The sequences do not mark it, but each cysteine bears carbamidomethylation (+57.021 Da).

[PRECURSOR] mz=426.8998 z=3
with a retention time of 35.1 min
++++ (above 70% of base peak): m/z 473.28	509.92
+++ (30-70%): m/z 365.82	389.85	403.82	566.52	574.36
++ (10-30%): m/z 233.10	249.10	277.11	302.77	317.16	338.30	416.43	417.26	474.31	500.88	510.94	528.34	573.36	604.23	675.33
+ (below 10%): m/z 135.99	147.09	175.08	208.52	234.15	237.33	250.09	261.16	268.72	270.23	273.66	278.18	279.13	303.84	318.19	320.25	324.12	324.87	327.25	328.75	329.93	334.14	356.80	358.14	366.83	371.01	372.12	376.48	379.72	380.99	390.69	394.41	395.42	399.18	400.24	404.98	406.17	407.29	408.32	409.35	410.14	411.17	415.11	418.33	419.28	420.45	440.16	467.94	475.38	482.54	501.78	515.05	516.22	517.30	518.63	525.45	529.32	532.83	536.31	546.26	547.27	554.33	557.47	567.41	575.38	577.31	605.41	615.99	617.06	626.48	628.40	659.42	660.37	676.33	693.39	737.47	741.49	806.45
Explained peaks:
147.09 → y1 +K
317.16 → y2 +K(ac)
473.28 → y4 +GV
604.23 → y5 +M
302.77 → y5++
509.92 → y8++ +REE
566.52 → y9++ +L
261.16 → b2 +FL
417.26 → b3 +R
546.26 → b4 +E
675.33 → b5 +E
338.30 → b5++
806.45 → b6 +M
403.82 → b6++
500.88 → y8-H2O++
528.34 → b4-H2O
233.10 → a2
399.18 → b3-H2O or y3-NH3
418.33 → b3 isotope
474.31 → y4 isotope
605.41 → y5 isotope
676.33 → b5 isotope
Best match: FLREEMGVK(ac)K
Probability: 95%
Elemental formula: C57H95N15O16S; Bonds covered: 8 of 9; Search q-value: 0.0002; Measured neutral mass: 1277.678 Da

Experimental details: The protein sample was treated with trypsin for digestion. The measurements used LTQ Orbitrap Elite as the mass spectrometer and CID for fragmentation. Expect fragment mass errors of up to 0.5 m/z.